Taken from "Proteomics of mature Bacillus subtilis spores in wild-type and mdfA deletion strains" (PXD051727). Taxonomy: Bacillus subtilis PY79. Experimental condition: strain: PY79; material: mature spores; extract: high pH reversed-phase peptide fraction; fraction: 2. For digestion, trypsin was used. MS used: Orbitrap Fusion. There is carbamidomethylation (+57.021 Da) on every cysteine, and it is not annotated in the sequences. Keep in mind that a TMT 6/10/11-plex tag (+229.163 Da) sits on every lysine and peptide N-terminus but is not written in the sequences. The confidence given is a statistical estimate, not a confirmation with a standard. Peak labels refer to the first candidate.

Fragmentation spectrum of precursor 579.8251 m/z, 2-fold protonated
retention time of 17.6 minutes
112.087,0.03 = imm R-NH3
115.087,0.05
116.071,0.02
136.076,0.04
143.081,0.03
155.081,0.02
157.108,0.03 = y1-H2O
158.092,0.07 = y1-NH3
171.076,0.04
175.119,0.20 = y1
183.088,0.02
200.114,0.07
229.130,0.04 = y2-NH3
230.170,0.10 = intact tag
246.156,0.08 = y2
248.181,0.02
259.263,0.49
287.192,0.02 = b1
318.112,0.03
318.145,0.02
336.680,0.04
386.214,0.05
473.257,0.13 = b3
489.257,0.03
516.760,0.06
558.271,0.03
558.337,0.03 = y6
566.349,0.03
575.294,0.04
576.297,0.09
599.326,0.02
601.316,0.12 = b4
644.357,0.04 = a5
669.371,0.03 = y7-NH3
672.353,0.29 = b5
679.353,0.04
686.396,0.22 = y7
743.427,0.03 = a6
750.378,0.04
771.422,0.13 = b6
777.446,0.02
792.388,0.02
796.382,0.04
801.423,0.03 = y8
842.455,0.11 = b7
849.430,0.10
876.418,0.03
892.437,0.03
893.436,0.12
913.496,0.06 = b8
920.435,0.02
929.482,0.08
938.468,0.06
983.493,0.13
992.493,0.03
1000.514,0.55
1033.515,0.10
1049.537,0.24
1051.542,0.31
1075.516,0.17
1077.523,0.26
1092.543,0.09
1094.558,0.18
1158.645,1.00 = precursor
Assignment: GAN[+0.9840]QAVAAAR (secure, 99%)
PTMs: deamidation on N3 | Matched intensity: 41% | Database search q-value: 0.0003 | Taxon: Bacillus subtilis | Neutral mass: 1157.636 Da | Order not shown by the fragments: none